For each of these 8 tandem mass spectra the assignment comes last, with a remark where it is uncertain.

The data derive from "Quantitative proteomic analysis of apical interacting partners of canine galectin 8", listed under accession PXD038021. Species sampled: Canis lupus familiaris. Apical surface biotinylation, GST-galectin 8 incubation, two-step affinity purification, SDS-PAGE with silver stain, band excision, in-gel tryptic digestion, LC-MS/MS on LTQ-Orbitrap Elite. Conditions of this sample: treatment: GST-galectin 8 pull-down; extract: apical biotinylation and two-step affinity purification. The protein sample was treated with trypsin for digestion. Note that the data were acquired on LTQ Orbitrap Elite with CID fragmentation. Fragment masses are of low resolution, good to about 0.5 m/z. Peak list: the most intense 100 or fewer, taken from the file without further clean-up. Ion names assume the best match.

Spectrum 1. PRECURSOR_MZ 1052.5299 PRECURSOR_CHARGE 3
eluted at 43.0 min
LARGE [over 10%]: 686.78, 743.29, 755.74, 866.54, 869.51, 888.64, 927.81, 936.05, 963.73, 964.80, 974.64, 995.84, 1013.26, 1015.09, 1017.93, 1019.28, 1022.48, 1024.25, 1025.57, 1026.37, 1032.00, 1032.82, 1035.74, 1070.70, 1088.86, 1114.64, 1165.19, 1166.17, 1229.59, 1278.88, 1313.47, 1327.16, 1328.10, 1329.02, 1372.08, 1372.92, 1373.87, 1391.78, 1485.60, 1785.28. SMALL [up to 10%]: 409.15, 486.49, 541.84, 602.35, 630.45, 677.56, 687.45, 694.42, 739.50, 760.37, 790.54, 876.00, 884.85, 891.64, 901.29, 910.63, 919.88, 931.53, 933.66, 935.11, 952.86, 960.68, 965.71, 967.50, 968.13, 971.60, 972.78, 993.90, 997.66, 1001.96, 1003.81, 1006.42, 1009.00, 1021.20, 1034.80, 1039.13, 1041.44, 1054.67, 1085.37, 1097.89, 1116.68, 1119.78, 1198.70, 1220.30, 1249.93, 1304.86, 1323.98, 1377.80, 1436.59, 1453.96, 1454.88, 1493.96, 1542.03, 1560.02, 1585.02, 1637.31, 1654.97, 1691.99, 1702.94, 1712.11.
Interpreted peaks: no assignments
Ranked matches: unassigned

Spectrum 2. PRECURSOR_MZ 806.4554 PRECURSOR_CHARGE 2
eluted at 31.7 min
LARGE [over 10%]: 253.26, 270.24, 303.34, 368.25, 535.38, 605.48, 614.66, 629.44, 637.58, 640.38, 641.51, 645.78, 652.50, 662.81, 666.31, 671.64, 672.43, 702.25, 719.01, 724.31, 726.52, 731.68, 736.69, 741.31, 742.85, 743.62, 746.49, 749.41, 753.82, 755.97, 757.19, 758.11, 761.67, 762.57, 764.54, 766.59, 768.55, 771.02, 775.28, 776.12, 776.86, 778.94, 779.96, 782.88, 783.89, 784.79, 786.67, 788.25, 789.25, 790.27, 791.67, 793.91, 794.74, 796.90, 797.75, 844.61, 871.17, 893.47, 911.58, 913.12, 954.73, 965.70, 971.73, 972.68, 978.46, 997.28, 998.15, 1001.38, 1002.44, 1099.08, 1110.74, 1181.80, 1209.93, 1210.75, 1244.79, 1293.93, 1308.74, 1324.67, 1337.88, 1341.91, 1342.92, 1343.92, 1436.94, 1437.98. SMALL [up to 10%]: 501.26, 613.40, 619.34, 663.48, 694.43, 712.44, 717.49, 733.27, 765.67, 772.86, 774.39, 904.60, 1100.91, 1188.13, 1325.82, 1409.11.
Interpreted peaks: 501.26 y_4, 629.44 y_5 +Q, 971.73 y_8 +QTL, 1100.91 y_9 +E, 1244.79 y_11 +GS, 1341.91 y_12 +P, 671.64 y_12++, 270.24 b_2 +LR, 640.38 b_6, 768.55 b_7 +Q, 1110.74 b_10 +TLQ, 1209.93 b_11 +V, 1337.88 b_12 +Q, 1436.94 b_13 +V, 253.26 b_2-NH3, 965.70 b_9-NH3, 796.90 precursor-H2O++, 972.68 y_8 M+1, 1210.75 b_11 M+1, 1342.92 y_12 M+1, 1437.98 b_13 M+1
Ranked matches: {"LRPGSEQTLQVQVR at M+1": 0.99}

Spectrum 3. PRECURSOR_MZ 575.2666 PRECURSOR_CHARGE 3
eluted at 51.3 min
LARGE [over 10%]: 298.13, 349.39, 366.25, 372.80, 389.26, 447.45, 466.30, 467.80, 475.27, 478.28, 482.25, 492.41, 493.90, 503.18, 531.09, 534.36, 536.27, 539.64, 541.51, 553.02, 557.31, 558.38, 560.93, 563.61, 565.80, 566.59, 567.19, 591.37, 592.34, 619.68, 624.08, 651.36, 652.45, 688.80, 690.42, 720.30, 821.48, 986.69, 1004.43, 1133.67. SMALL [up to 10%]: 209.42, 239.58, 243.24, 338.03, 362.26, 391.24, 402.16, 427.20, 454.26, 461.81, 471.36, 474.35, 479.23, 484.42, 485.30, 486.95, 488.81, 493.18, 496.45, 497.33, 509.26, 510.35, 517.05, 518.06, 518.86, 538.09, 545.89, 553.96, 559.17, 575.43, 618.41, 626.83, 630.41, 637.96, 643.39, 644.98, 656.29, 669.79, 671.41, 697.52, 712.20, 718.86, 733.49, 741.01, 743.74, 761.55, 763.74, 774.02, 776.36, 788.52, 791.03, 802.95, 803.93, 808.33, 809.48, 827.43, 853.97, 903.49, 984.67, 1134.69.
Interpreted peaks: 478.28 y_3 +EC(+71.04)R, 591.37 y_4 +L, 720.30 y_5 +E, 821.48 y_6 +T, 467.80 y_7++ +L, 903.49 b_8, 1004.43 b_9 +T, 1133.67 b_10 +E, 567.19 b_10++, 624.08 b_11++ +L, 493.90 b_9-H2O++, 558.38 b_10-H2O++, 479.23 y_3 M+1, 592.34 y_4 M+1, 1134.69 b_10 M+1
Ranked matches: {"VPEFSDDLTELEC(+71.04)R": 0.40, "none of these": 0.60}

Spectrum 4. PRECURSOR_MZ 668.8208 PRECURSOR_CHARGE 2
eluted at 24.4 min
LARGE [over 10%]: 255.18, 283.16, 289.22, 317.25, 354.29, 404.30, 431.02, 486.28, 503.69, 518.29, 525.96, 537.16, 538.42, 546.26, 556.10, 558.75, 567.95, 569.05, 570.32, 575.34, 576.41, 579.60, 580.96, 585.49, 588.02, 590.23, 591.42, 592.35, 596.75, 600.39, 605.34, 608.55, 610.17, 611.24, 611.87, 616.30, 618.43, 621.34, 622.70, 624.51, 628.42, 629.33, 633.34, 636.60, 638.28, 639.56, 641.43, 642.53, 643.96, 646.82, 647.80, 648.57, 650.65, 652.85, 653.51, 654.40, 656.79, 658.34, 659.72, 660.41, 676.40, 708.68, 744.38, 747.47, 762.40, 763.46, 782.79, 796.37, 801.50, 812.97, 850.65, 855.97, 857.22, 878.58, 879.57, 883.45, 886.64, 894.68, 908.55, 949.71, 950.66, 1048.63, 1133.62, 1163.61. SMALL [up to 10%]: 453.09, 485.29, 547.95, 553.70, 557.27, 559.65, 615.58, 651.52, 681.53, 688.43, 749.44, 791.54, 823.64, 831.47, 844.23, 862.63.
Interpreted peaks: 317.25 y_3 +LGK, 404.30 y_4 +S, 518.29 y_5 +N, 575.34 y_6 +G, 676.40 y_7 +T, 747.47 y_8 +A, 878.58 y_9 +M, 949.71 y_10 +A, 1048.63 y_11 +V, 289.22 b_3 +GGC(+71.04), 590.23 b_6 +VAM, 762.40 b_8 +AT, 1133.62 b_12, 744.38 b_8-H2O, 659.72 precursor-H2O++, 576.41 y_6 M+1, 763.46 b_8 M+1, 879.57 y_9 M+1, 950.66 y_10 M+1
Ranked matches: {"GGC(+71.04)VAMATGNSLGK": 0.70, "none of these": 0.30}

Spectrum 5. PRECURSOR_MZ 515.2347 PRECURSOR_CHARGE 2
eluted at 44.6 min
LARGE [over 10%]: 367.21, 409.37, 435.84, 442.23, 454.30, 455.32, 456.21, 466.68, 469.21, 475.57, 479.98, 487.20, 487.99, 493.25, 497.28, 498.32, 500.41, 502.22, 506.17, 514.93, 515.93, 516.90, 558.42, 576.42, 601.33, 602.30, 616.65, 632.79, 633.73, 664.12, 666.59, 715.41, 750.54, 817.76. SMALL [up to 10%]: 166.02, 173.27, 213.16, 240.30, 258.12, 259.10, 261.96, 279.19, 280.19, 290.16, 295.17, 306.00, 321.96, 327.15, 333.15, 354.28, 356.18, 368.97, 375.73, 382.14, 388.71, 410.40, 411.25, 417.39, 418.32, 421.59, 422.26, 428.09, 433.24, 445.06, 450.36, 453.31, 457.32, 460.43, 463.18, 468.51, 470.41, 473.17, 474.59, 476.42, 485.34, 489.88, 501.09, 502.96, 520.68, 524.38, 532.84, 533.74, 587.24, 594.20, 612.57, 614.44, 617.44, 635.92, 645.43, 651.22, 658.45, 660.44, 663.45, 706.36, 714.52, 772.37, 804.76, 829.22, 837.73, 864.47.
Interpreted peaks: 166.02 y_1 +F, 367.21 y_4 +SGG, 454.30 y_5 +S, 601.33 y_6 +F, 658.45 y_7 +G, 715.41 y_8 +G, 772.37 y_9 +G, 258.12 b_3 +GSI, 576.42 b_7, 663.45 b_8 +S, 750.54 b_9 +S, 864.47 b_11 +GG, 240.30 b_3-H2O, 354.28 b_5-H2O, 558.42 b_7-H2O, 645.43 b_8-H2O, 506.17 precursor-H2O++, 455.32 y_5 M+1
Ranked matches: {"GSIGGGFSSGGF": 0.50, "GSLGGGFSSGGF": 0.50}

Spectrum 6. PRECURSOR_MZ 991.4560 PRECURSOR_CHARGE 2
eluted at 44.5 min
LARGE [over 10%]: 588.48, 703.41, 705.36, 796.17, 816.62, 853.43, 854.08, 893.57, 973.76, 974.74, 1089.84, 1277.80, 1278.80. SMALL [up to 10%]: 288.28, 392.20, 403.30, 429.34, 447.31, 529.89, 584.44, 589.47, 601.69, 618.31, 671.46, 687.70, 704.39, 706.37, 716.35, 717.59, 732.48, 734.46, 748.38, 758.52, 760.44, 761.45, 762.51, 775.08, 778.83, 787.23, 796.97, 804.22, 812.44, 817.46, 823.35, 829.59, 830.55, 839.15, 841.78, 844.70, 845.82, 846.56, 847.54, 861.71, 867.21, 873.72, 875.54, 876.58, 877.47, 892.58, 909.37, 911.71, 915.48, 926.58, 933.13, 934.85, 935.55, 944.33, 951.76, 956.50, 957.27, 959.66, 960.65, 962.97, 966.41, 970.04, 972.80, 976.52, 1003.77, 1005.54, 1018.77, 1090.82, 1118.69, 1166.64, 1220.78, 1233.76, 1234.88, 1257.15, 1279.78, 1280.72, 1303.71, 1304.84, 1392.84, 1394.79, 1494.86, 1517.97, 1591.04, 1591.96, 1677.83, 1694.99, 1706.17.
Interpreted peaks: 288.28 y_2 +IR, 403.30 y_3 +D, 588.48 y_5 +GQ, 703.41 y_6 +D, 816.62 y_7 +I, 1089.84 y_9 +VC(+71.04), 1220.78 y_10 +M, 1277.80 y_11 +G, 1392.84 y_12 +D, 1591.04 y_14 +PT, 796.17 y_14++, 853.43 y_15++ +D, 705.36 b_6, 762.51 b_7 +G, 893.57 b_8 +M, 1166.64 b_10 +VC(+71.04), 1279.78 b_11 +I, 1394.79 b_12 +D, 1694.99 b_15 +GQD, 875.54 b_8-H2O, 1677.83 b_15-NH3, 734.46 a_7, 589.47 y_5 M+1, 704.39 y_6 M+1, 706.37 b_6 M+1, 817.46 y_7 M+1, 1090.82 y_9 M+1, 1278.80 y_11 M+1, 1280.72 b_11 M+1, 1591.96 y_14 M+1
Ranked matches: {"LYDPTDGMVC(+71.04)IDGQDIR": 0.75, "none of these": 0.25}

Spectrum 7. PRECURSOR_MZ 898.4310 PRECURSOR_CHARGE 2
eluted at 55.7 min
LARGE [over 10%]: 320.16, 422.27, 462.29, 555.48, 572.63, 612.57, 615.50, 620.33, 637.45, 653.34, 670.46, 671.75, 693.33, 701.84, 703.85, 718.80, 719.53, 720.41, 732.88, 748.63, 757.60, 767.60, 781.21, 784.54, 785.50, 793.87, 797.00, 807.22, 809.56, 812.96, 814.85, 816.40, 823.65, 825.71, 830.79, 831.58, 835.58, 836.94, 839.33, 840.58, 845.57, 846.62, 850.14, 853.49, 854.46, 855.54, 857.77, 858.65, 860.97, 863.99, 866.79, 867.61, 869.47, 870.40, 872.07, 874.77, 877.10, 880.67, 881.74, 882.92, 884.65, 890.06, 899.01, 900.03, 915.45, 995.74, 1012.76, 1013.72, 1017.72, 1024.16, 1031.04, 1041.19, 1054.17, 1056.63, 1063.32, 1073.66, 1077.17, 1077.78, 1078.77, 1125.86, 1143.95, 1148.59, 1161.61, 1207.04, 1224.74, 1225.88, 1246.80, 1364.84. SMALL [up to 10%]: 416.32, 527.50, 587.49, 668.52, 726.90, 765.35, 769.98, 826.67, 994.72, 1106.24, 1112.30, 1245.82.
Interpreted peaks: 572.63 y_5, 719.53 y_6 +F, 915.45 y_8 +PV, 1012.76 y_9 +P, 555.48 b_5, 670.46 b_6 +D, 784.54 b_7 +N, 881.74 b_8 +P, 1077.78 b_10 +PV, 767.60 b_7-NH3, 527.50 a_5, 1224.74 b_11 or y_11-NH3, 785.50 b_7 M+1, 882.92 b_8 M+1, 1013.72 y_9 M+1, 1078.77 b_10 M+1
Ranked matches: {"VLDINDNPPVFSMSTF": 0.35, "none of these": 0.65}

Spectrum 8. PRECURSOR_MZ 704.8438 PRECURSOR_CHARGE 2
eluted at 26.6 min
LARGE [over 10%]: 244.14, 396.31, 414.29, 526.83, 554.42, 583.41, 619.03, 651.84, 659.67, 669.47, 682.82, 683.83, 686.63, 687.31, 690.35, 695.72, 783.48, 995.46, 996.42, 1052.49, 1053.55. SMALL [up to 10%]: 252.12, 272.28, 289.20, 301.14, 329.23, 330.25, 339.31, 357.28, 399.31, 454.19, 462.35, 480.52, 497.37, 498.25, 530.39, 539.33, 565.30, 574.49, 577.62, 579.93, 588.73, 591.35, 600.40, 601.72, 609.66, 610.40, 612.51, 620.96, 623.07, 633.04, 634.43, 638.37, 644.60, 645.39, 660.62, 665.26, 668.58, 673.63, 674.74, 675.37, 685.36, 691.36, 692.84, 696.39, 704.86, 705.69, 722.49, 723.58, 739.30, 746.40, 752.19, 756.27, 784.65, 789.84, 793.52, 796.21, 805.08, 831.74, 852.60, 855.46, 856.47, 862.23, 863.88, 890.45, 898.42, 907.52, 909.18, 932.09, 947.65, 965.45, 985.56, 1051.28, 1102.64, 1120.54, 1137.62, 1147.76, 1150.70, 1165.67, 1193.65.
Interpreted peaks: 272.28 y_2 +PR, 497.37 y_5 +GPA, 554.42 y_6 +G, 669.47 y_7 +N(+0.98), 783.48 y_8 +N, 898.42 y_9 +D, 995.46 y_10 +P, 1052.49 y_11 +G, 526.83 y_11++, 1165.67 y_12 +L, 583.41 y_12++, 619.03 y_13++ +A, 244.14 b_3 +TAA, 357.28 b_4 +L, 414.29 b_5 +G, 855.46 b_9, 1137.62 b_13, 574.49 y_12-H2O++, 339.31 b_4-H2O, 396.31 b_5-H2O, 722.49 b_8-H2O, 1120.54 b_13-NH3, 329.23 a_4, 695.72 precursor-H2O++, 784.65 y_8 M+1, 856.47 b_9 M+1, 996.42 y_10 M+1, 1053.55 y_11 M+1
Ranked matches: {"TAALGPDNN(+0.98)GGPAPR": 0.98}